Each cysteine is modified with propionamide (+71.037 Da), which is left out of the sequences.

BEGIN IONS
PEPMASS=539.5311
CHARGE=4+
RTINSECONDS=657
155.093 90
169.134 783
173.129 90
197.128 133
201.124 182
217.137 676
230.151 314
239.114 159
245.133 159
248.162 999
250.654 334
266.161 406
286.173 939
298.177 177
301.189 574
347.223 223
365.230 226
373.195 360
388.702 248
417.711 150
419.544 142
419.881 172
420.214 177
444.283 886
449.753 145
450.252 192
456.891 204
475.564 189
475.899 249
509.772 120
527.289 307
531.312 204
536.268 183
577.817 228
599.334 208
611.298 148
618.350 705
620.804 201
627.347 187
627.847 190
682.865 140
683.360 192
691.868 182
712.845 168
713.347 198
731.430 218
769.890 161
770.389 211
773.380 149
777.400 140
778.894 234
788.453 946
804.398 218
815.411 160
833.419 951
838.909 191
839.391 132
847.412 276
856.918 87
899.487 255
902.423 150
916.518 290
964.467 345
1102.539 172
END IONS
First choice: HKVYACEVTHQGLSSPVTK
Chance of being right: 0.99
Mods: only the fixed ones; Theoretical neutral mass: 2154.0892 Da; Matched intensity: 62%; Bond coverage: 14 of 18; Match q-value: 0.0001; Neutral mass: 2154.095 Da
Fragment matches:
  169.134 internal-PV-CO
  173.129 internal-VT-CO
  197.128 internal-PV
  201.124 internal-VT
  230.151 y(2)-H2O
  239.114 internal-TH
  248.162 y(2)
  266.161 b(2)
  298.177 internal-PVT
  365.230 b(3)
  444.283 y(4)
  449.753 y(9)-H2O++
  450.252 y(9)-NH3++
  475.564 b(12)+++
  475.899 b(12)+++ iso1
  527.289 y(10)++
  531.312 y(5)
  577.817 y(11)++
  599.334 b(5)
  611.298 b(10)-H2O++
  618.350 y(6)
  627.347 y(12)++
  627.847 y(12)++ iso1
  682.865 y(13)-H2O++
  683.360 y(13)-NH3++
  691.868 y(13)++
  712.845 b(12)++
  713.347 b(12)++ iso1
  731.430 y(7)
  769.890 y(14)-H2O++
  770.389 y(14)-NH3++
  773.380 b(6)
  778.894 y(14)++
  788.453 y(8)
  804.398 b(14)-NH3++
  847.412 b(15)-H2O++
  899.487 y(9)-NH3
  902.423 b(7)
  916.518 y(9)
  1102.539 b(9)

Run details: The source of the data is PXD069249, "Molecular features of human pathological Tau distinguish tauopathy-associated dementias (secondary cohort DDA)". Organism(s): Homo sapiens. Conditions of this sample: material: brain tissue, Brodmann area 39; extract: sarkosyl-insoluble fraction; clinical group: progressive supranuclear palsy. The protein sample was treated with trypsin for digestion. The measurements used Q Exactive HF as the mass spectrometer and HCD for fragmentation.